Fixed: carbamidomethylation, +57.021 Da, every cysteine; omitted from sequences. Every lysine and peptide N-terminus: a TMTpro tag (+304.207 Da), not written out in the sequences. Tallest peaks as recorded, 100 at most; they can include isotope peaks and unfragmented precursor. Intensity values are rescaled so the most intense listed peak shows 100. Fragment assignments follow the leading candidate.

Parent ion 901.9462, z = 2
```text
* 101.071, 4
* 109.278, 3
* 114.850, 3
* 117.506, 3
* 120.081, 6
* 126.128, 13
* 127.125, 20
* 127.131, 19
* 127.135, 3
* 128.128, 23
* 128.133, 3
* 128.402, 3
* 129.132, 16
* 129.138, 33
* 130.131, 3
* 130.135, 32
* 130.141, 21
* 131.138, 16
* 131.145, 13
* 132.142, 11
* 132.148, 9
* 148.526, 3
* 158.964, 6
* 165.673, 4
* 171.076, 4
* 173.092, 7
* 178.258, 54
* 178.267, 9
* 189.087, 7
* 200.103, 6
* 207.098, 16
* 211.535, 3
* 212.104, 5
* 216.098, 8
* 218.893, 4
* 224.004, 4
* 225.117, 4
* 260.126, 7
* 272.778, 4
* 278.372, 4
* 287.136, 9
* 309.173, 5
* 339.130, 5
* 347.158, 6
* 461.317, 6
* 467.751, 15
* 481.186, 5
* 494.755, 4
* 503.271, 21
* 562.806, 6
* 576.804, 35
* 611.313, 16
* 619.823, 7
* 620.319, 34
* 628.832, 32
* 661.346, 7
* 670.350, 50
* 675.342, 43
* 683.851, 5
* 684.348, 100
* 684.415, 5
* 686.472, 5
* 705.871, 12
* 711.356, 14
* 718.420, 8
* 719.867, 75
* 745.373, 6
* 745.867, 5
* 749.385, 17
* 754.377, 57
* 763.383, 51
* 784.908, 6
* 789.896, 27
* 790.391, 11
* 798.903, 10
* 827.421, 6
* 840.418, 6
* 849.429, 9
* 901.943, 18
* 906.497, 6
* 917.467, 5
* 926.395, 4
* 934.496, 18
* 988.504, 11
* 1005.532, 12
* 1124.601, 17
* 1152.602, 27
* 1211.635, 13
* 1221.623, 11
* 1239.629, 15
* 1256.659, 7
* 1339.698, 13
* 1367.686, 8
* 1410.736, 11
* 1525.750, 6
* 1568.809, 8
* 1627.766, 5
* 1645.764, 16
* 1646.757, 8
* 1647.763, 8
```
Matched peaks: 684.348 b9^2, 719.867 b10^2, 754.377 b11-H2O^2, 763.383 b11^2, 675.342 b9-H2O^2, 576.804 b7^2, 620.319 b8^2, 129.138 tag reporter, 130.135 tag reporter, 789.896 b12-H2O^2, 1152.602 b7, 128.128 tag reporter, 130.141 tag reporter, 127.125 tag reporter, 127.131 tag reporter, 934.496 b5, 901.943 precursor^2, 1124.601 a7, 207.098 y2, 611.313 b8-H2O^2, 131.138 tag reporter, 129.132 tag reporter, 1239.629 b8, 711.356 b10-NH3^2, 1211.635 a8, 131.145 tag reporter, 1339.698 a9, 126.128 tag reporter, 1005.532 b6, 988.504 b6-NH3, 790.391 b12-H2O^2 isotope, 132.142 tag reporter, 1221.623 b8-H2O, 798.903 b12^2, 132.148 tag reporter, 287.136 internal SQA, 849.429 b13^2, 1367.686 b9, 718.420 b3, 216.098 internal SQ, 189.087 y2-H2O, 173.092 internal AT, 260.126 y3-H2O, 840.418 b13-H2O^2, 120.081 imm. F, 1525.750 b11, 906.497 a5, 461.317 b1, 200.103 internal QA, 347.158 y4-H2O, 917.467 b5-NH3, 101.071 imm. Q, 128.133 tag reporter, 127.135 tag reporter, 130.131 tag reporter
Top hit: RQESEAFSQASATS (prob. 99%)
Chemical formula: C68[13C]7H120N20[15N]2O29
Theoretical neutral mass: 1801.8767 Da
Mass error: +0.6 ppm
Bonds covered: 11 of 13
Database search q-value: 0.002
From protein: Myomesin-1 (Myom1, Q62234)
Position in protein: 55-68
Taxon: Mus musculus
Specificity: one end was not made by the enzyme

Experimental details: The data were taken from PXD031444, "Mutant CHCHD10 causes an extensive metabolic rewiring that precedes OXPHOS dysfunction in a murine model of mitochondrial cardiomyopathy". Species sampled: Mus musculus. Sample details: material: heart. Enzymatic digestion was performed using trypsin. Setup: Orbitrap Fusion Lumos, HCD.